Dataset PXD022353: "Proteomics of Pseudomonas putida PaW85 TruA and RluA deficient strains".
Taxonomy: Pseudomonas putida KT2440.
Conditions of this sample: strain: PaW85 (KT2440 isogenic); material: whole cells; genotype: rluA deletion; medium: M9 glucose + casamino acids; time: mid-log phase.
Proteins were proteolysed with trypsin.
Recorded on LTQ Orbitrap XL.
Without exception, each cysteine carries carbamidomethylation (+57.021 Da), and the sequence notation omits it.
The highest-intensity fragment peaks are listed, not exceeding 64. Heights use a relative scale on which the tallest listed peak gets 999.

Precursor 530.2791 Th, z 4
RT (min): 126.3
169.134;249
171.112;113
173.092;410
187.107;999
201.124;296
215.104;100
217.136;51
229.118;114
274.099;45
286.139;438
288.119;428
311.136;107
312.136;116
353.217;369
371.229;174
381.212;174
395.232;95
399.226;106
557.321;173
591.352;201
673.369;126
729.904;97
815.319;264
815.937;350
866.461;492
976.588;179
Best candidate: TADVTGDLTMHGVTKPVTFK
Match confidence: confident, 99%
Elemental formula: C93H152N24O30S; Monoisotopic mass: 2117.0827 Da; Precursor mass error: +2.2 ppm; Intensity explained: 72%; Protein: UPF0312 protein PP_4981 (PP_4981, Q88D47); Measured neutral mass: 2117.087 Da; Order not fixed by the main ion series: T1-A2, G6-D7, T9-M10, G12-K15, P16-V17, T18-K20
Fragment ions: 187.107 internal DV-CO; 866.461 y16++; 286.139 internal ADV; 288.119 b3; 173.092 b2; 815.937 y15++; 201.124 internal VT; 591.352 y5; 976.588 y9; 557.321 y10++; 673.369 y12++; 229.118 internal DL; 215.104 internal DV; 729.904 y13++; 395.232 y3